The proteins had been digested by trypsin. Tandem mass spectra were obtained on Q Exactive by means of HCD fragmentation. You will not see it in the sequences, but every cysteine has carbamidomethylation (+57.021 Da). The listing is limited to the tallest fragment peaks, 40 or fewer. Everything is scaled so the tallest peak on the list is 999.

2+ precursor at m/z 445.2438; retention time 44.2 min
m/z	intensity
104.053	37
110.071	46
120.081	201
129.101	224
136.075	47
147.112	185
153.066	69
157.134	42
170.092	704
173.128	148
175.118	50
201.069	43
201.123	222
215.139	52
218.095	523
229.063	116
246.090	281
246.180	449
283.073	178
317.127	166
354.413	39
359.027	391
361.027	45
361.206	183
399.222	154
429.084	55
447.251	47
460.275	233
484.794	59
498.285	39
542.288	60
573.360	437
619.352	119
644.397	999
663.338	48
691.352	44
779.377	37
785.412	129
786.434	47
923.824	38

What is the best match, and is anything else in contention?
NMAIVDVK (0.99)

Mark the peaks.
147.112 y1, 246.180 y2, 361.206 y3, 460.275 y4, 573.360 y5, 644.397 y6, 246.090 b2, 317.127 b3, 129.101 y1-H2O, 229.063 b2-NH3, 218.095 a2, 399.222 int(AIVD), 104.053 imm M

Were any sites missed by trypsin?
Count: 0.